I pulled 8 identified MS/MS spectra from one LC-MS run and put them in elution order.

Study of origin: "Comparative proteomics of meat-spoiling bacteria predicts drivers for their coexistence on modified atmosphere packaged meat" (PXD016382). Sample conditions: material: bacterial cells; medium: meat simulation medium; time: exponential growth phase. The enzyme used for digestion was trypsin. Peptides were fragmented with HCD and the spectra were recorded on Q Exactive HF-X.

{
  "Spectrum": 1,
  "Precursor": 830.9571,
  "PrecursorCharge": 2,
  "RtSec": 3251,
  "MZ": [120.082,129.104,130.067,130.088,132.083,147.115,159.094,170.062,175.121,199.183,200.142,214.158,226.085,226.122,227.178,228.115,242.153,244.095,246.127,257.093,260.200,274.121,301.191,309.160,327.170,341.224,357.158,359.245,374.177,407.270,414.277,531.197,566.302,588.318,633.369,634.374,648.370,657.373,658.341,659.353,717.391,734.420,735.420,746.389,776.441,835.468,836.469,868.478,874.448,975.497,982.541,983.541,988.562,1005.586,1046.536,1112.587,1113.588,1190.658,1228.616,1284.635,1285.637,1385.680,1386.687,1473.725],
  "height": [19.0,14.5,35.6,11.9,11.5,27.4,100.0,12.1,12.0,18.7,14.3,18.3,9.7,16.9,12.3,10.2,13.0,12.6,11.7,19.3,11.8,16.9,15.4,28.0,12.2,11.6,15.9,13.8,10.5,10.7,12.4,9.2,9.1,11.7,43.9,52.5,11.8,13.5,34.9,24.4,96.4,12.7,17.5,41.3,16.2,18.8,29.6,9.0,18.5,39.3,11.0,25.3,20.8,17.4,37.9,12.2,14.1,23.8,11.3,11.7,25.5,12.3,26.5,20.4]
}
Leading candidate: NLPPNSGLPIPGWNGK, very likely
Mods: none; Monoisotopic mass: 1659.8733 Da; Mass error: +15.9 ppm; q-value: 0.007
Peaks accounted for:
* 130.088 = y1-17
* 147.115 = y1
* 159.094 = imm. W
* 200.142 = a2
* 658.341 = y6
* 717.391 = y14(2+)
* 868.478 = y8

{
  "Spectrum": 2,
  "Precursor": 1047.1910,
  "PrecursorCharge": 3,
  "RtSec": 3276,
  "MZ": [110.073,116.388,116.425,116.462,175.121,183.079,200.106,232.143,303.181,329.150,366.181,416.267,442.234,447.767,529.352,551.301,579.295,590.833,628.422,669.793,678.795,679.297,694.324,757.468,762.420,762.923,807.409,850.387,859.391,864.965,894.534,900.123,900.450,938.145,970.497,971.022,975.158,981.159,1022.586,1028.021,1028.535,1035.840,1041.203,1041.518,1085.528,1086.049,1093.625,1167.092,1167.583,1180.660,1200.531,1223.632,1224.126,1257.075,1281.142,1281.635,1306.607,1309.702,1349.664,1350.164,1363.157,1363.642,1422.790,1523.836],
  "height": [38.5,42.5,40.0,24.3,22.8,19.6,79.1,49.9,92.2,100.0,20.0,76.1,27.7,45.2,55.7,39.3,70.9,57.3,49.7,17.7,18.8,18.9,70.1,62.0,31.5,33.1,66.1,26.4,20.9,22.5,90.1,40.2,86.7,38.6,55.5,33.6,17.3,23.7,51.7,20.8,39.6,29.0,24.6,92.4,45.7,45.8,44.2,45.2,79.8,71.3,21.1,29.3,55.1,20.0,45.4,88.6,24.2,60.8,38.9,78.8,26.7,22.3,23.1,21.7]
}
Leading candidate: AQELHDLYDDSSLETLESAQHEVIIAGR, near certain
Mods: none; Monoisotopic mass: 3138.5106 Da; Mass error: +12.9 ppm; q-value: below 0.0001; Taxon: Leuconostoc gelidum
Peaks accounted for:
* 110.073 = imm. H
* 175.121 = y1
* 183.079 = b2-17
* 200.106 = b2
* 232.143 = y2
* 303.181 = y3
* 329.150 = b3
* 366.181 = internal LHD
* 416.267 = y4
* 442.234 = b4
* 447.767 = y8(2+)
* 529.352 = y5
* 551.301 = a5
* 579.295 = b5
* 590.833 = y11(2+)
* 628.422 = y6
* 678.795 = b12-18(2+)
* 679.297 = b12-18(2+) 13C
* 694.324 = b6
* 757.468 = y7
* 762.420 = y14(2+)
* 762.923 = y14(2+) 13C
* 807.409 = b7
* 850.387 = b15-18(2+)
* 859.391 = b15(2+)
* 894.534 = y8
* 1022.586 = y9
* 1041.518 = precursor-17(3+)
* 1093.625 = y10
* 1180.660 = y11
* 1200.531 = b10
* 1223.632 = y22(2+)
* 1224.126 = y22(2+) 13C
* 1281.142 = y23(2+)
* 1281.635 = y23(2+) 13C
* 1309.702 = y12
* 1349.664 = y24(2+)
* 1350.164 = y24(2+) 13C
* 1422.790 = y13
* 1523.836 = y14

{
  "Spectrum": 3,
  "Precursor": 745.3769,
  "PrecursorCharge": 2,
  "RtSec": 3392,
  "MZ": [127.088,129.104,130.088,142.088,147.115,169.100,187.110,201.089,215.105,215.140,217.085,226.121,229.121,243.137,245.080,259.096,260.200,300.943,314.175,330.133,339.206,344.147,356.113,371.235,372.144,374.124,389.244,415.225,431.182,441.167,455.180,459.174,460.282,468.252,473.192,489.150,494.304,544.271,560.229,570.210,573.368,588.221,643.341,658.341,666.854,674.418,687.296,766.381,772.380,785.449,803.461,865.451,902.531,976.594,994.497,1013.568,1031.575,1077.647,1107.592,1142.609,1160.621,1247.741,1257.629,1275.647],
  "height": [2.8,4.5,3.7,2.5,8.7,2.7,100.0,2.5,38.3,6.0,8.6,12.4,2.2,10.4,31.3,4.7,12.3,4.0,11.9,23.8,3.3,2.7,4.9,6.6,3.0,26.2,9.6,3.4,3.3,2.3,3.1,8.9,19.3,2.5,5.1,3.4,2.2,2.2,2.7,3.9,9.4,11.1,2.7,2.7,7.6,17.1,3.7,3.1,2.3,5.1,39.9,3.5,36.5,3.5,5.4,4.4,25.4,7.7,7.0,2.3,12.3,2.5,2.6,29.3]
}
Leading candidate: DVDEEVETLAELK, near certain
Mods: none; Monoisotopic mass: 1488.7195 Da; Mass error: +13.2 ppm; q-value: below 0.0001
Peaks accounted for:
* 129.104 = y1-18
* 130.088 = y1-17
* 147.115 = y1
* 187.110 = a2
* 201.089 = internal AE
* 215.105 = b2
* 215.140 = internal TL
* 217.085 = internal DE-28
* 229.121 = internal EV
* 245.080 = internal DE
* 259.096 = internal EE
* 260.200 = y2
* 330.133 = b3
* 356.113 = internal DEE-18
* 371.235 = y3-18
* 374.124 = internal DEE
* 389.244 = y3
* 415.225 = internal ETLA
* 431.182 = a4
* 441.167 = b4-18
* 459.174 = b4
* 460.282 = y4
* 473.192 = internal VDEE
* 560.229 = a5
* 570.210 = b5-18
* 573.368 = y5
* 588.221 = b5
* 674.418 = y6
* 687.296 = b6
* 785.449 = y7-18
* 803.461 = y7
* 902.531 = y8
* 1013.568 = y9-18
* 1031.575 = y9
* 1142.609 = y10-18
* 1160.621 = y10
* 1257.629 = y11-18
* 1275.647 = y11
Likely co-fragmented peptide: IEAVTGLQAIALYK (2+), giving b2 243.137, b3 314.175, y4 494.304, y9 976.594, y10 1077.647

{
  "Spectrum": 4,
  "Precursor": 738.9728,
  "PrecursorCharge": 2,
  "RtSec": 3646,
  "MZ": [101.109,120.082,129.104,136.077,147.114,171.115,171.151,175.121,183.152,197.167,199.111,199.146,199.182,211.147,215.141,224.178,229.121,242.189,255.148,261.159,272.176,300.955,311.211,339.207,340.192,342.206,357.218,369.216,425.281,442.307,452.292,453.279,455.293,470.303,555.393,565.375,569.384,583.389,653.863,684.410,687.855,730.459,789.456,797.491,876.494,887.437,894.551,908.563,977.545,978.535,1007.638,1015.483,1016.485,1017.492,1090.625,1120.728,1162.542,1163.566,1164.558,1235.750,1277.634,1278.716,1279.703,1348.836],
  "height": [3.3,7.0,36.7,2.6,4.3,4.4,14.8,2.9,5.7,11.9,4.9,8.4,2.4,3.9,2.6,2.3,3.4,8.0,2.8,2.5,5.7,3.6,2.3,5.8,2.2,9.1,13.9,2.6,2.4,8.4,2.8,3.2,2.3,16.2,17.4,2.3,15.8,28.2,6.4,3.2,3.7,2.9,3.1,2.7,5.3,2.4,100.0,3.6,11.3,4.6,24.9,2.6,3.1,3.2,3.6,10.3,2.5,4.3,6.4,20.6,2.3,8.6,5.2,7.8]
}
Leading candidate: KLDILPLDIALPR, near certain
Mods: none; Monoisotopic mass: 1475.9076 Da; Mass error: +15.9 ppm; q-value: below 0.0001
Peaks accounted for:
* 101.109 = a1
* 175.121 = y1
* 183.152 = internal LP-28
* 211.147 = internal LP
* 224.178 = b2-18
* 229.121 = internal LD
* 242.189 = b2
* 255.148 = y2-17
* 272.176 = y2
* 339.207 = b3-18
* 340.192 = b3-17
* 342.206 = internal LDI
* 357.218 = b3
* 442.307 = a4
* 452.292 = b4-18
* 453.279 = b4-17
* 455.293 = internal LDIL
* 470.303 = b4
* 555.393 = a5
* 565.375 = b5-18
* 569.384 = y5
* 583.389 = b5
* 684.410 = y6
* 730.459 = precursor-17(2+)
* 797.491 = y7
* 894.551 = y8
* 908.563 = b8
* 1007.638 = y9
* 1120.728 = y10
* 1235.750 = y11
* 1348.836 = y12
Likely co-fragmented peptide: VVSTLTSGVEMLLK (2+), giving y1 147.114, b2 199.146, y8 876.494, y9 977.545, y10 1090.625, y12 1278.716

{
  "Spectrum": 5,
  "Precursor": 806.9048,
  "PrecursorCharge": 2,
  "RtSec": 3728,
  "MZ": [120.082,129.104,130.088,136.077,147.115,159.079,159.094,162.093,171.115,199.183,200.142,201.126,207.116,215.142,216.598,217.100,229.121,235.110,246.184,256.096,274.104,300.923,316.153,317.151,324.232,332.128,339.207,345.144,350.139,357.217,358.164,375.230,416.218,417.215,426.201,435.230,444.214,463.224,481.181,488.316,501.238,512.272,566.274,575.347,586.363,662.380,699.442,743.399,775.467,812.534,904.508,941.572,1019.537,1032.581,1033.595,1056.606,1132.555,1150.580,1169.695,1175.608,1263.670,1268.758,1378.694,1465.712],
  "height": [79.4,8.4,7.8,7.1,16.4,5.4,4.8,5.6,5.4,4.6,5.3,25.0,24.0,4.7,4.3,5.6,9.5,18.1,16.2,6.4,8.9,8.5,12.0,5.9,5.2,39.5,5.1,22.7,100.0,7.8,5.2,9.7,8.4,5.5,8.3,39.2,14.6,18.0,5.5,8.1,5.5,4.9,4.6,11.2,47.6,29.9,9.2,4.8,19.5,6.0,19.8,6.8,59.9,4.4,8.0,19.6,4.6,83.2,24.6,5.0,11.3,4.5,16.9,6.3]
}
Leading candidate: FSDIMDELSSLEVK, near certain
Mods: none; Monoisotopic mass: 1611.7702 Da; Mass error: +15.4 ppm; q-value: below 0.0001; Taxon: Leuconostoc gelidum
Peaks accounted for:
* 120.082 = imm. F
* 129.104 = y1-18
* 130.088 = y1-17
* 147.115 = y1
* 201.126 = internal LS
* 207.116 = a2
* 217.100 = b2-18
* 229.121 = internal DI
* 235.110 = b2
* 246.184 = y2
* 316.153 = internal SDI
* 332.128 = b3-18
* 350.139 = b3
* 357.217 = y3-18
* 358.164 = internal DEL
* 375.230 = y3
* 435.230 = a4
* 463.224 = b4
* 488.316 = y4
* 575.347 = y5
* 662.380 = y6
* 775.467 = y7
* 904.508 = y8
* 1019.537 = y9
* 1150.580 = y10
* 1263.670 = y11
* 1378.694 = y12

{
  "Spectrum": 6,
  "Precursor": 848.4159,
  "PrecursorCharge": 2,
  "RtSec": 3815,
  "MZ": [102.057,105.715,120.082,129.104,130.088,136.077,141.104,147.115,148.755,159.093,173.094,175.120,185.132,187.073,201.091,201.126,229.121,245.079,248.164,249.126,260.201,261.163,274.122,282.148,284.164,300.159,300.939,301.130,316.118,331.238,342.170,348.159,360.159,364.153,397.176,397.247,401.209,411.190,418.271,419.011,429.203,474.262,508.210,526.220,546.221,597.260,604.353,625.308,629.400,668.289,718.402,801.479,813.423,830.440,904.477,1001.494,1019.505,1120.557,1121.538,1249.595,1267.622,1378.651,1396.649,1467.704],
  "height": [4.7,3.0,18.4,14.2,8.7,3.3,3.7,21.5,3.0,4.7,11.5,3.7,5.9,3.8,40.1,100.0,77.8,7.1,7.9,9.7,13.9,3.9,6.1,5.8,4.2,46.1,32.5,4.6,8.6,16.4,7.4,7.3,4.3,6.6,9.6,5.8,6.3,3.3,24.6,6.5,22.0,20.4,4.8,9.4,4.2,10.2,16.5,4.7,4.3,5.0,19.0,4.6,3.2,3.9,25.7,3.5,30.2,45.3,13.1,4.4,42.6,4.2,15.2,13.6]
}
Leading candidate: DIAEFTDWNWSALK, near certain
Mods: none; Monoisotopic mass: 1694.7940 Da; Mass error: +13.7 ppm; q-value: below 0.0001
Peaks accounted for:
* 102.057 = imm. E
* 120.082 = imm. F
* 129.104 = y1-18
* 130.088 = y1-17
* 147.115 = y1
* 159.093 = imm. W
* 173.094 = internal AE-28
* 185.132 = internal IA
* 201.091 = internal AE
* 201.126 = a2
* 229.121 = b2
* 249.126 = internal FT
* 260.201 = y2
* 274.122 = internal WS
* 282.148 = b3-18
* 300.159 = b3
* 301.130 = internal WN
* 331.238 = y3
* 348.159 = internal AEF
* 364.153 = internal FTD
* 401.209 = a4
* 411.190 = b4-18
* 418.271 = y4
* 429.203 = b4
* 604.353 = y5
* 625.308 = y10-18(2+)
* 718.402 = y6
* 904.477 = y7
* 1001.494 = y8-18
* 1019.505 = y8
* 1120.557 = y9
* 1267.622 = y10
* 1378.651 = y11-18
* 1467.704 = y12

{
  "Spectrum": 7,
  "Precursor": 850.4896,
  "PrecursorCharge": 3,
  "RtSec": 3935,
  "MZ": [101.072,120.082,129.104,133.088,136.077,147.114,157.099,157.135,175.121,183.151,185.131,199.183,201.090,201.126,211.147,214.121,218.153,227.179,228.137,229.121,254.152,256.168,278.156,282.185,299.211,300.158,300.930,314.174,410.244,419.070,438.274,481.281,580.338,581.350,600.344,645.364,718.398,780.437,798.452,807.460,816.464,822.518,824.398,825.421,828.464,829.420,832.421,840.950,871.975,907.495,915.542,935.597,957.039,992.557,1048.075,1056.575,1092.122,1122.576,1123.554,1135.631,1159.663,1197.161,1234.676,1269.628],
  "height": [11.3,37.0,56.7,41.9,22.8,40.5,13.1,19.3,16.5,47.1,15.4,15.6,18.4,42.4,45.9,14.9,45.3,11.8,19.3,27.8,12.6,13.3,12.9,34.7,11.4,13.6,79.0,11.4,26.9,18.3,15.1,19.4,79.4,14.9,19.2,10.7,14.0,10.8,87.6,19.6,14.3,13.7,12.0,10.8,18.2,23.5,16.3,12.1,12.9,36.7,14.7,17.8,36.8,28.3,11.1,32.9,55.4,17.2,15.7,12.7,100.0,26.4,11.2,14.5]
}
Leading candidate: GVPLAQAVAEQLNVPFVIVRDDAK, near certain
Mods: none; Monoisotopic mass: 2548.4013 Da; Mass error: +17.9 ppm; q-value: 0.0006
Peaks accounted for:
* 101.072 = imm. Q
* 120.082 = imm. F
* 129.104 = a2
* 147.114 = y1
* 157.099 = b2
* 157.135 = internal LA-28
* 183.151 = internal PL-28
* 185.131 = internal LA
* 201.090 = internal AE
* 201.126 = y2-17
* 211.147 = internal PL
* 214.121 = internal NV
* 218.153 = y2
* 228.137 = internal LN
* 254.152 = b3
* 282.185 = internal PLA
* 300.158 = internal VAE
* 410.244 = internal PLAQ
* 438.274 = b5
* 481.281 = internal PLAQA
* 580.338 = y10(2+)
* 798.452 = y7-18
* 807.460 = b9
* 816.464 = y7
* 871.975 = y15(2+)
* 907.495 = y16(2+)
* 915.542 = y8
* 957.039 = y17(2+)
* 992.557 = y18(2+)
* 1048.075 = y19-17(2+)
* 1056.575 = y19(2+)
* 1092.122 = y20(2+)
* 1159.663 = y10
* 1197.161 = y22(2+)

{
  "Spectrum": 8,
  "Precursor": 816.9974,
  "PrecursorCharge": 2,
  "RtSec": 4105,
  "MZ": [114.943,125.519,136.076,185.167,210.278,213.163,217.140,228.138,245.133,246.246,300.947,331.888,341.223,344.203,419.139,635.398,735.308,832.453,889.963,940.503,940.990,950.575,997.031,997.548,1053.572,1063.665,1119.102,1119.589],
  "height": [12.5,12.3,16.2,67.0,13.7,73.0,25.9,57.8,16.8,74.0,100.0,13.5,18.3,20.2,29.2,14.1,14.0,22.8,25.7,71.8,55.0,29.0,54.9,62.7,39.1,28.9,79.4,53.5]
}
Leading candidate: LNLTQLTTLYLALR, very likely
Mods: none; Monoisotopic mass: 1631.9610 Da; Mass error: +11.8 ppm; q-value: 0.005; Taxon: Leuconostoc gelidum
Peaks accounted for:
* 136.076 = imm. Y
* 228.138 = b2
* 341.223 = b3
* 635.398 = y5
* 950.575 = y8
* 1063.665 = y9